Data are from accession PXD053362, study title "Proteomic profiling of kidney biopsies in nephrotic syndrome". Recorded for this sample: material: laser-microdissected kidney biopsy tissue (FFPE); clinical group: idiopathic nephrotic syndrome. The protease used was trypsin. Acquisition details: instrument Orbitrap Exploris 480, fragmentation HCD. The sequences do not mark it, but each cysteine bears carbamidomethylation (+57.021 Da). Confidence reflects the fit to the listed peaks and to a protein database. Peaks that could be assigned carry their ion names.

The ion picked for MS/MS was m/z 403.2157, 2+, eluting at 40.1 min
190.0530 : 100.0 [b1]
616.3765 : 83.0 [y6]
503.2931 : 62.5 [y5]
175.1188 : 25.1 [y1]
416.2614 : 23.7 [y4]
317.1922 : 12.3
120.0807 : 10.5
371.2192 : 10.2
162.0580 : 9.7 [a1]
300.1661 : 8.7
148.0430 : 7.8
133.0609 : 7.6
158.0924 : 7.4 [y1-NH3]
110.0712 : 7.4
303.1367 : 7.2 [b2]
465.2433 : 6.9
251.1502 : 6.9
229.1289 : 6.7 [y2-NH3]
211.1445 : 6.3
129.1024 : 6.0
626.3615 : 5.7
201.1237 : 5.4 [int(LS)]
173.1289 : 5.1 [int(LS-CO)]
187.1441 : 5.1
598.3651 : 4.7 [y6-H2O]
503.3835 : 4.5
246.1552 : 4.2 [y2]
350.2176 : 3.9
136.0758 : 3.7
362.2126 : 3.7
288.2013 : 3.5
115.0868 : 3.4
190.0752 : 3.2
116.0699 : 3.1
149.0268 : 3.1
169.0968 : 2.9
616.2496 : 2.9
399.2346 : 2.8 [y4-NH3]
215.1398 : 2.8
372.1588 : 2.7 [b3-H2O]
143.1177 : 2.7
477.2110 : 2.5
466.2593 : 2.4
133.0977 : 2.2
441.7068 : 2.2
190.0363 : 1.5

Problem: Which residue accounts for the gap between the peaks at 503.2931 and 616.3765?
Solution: The spacing of 113.0834 matches leucine or isoleucine (L/I), whose residue mass is 113.0841.

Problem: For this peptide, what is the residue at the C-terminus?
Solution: The residue is arginine (R).

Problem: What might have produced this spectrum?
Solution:
1. (ac)-M(ox)LSAVAR: fairly high
2. (ac)-M(ox)LSVAAR: very low
Two adjacent residues could be the other way round.